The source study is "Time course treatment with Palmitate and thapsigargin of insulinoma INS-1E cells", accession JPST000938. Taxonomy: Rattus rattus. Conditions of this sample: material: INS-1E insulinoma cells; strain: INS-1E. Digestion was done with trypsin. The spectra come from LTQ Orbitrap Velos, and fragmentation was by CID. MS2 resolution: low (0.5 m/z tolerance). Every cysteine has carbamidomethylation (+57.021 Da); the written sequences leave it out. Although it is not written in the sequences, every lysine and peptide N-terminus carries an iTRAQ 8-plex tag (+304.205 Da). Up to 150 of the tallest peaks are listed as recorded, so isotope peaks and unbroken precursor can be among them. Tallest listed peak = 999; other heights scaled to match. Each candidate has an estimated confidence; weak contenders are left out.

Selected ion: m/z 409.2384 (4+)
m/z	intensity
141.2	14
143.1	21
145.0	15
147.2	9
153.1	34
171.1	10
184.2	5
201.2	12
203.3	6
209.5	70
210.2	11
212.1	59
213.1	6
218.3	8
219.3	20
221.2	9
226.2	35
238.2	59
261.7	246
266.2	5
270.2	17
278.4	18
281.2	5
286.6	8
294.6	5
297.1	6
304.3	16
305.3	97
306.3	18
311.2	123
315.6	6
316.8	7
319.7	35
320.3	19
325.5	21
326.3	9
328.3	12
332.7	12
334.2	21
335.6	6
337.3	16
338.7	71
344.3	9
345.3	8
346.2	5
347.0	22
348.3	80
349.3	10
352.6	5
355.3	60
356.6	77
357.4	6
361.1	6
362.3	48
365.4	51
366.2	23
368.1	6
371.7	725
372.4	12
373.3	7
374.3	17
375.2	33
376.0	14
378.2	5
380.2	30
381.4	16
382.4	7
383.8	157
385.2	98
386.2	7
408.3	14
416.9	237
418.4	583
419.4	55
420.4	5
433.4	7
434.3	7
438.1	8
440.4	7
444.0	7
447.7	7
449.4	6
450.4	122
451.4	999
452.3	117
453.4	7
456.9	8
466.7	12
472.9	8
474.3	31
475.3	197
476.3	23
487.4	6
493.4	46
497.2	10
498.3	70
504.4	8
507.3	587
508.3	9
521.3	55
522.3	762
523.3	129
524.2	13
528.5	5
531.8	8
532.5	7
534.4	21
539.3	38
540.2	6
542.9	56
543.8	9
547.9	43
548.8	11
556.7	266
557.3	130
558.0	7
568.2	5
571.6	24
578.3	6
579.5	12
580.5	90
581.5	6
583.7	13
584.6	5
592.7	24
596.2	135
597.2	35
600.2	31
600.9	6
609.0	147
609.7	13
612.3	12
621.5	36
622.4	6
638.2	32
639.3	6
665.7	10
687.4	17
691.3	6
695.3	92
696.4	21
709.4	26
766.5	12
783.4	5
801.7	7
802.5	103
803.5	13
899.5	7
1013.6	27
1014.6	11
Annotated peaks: 226.2 = y1++; 261.7 = y2++; 311.2 = y3++; 416.9 = y5++; 418.4 = b1; 419.4 = b1 isotope; 450.4 = b6++; 451.4 = y1; 452.3 = y1 isotope; 474.3 = y6++; 475.3 = b2; 476.3 = b2 isotope; 498.3 = b7-H2O++; 507.3 = b7++; 522.3 = y2; 523.3 = y2 isotope; 556.7 = b8++; 580.5 = y8++; 609.0 = y9++; 621.5 = y3; 622.4 = y3 isotope; 802.5 = b5; 803.5 = b5 isotope; 1013.6 = b7; 1014.6 = b7 isotope
Assignment: LGPDDPNVAK
Reliability: very strong, 99%
Elemental formula: C58[13C]14H120N18[15N]2O22; Intensity explained: 59%; Cleavages seen: 8 of 9